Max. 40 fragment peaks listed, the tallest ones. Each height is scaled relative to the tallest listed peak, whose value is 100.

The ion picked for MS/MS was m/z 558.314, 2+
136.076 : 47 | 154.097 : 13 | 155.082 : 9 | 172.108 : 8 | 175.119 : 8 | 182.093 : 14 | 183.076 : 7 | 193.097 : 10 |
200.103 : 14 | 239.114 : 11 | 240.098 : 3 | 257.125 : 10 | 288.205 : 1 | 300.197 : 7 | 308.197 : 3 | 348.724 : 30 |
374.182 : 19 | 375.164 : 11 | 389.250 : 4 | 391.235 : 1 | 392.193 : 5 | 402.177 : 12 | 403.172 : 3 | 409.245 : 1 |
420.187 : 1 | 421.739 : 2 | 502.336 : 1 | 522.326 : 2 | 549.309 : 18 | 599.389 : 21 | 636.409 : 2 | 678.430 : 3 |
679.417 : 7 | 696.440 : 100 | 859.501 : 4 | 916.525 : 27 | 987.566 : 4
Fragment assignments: 175.119 (y1 +R), 288.205 (y2 +I), 389.250 (y3 +T), 502.336 (y4 +I), 599.389 (y5 +P), 300.197 (y5^2+), 696.440 (y6 +P), 348.724 (y6^2+), 859.501 (y7 +Y), 916.525 (y8 +G), 987.566 (y9 +A), 200.103 (b2 +QA), 257.125 (b3 +G), 420.187 (b4 +Y), 678.430 (y6-H2O), 679.417 (y6-NH3), 421.739 (y7-NH3^2+), 182.093 (b2-H2O), 183.076 (b2-NH3), 239.114 (b3-H2O), 240.098 (b3-NH3), 402.177 (b4-H2O), 172.108 (a2), 392.193 (a4), 549.309 (precursor-H2O^2+), 308.197 (int PPI), 409.245 (int PPIT), 522.326 (int PPITI), 136.076 (immonium Y)
Match: QAGYPPITIR 99%
Calculated monoisotopic mass: 1114.6135 Da; Source protein: Protein adenylyltransferase FICD (FICD, Q9BVA6); Location: 383-392; Measured neutral mass: 1114.613 Da; Order not shown by the fragments: none

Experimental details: Species sampled: Homo sapiens. The sample: method: LC-MS/MS Q Exactive. The fragmentation method was HCD.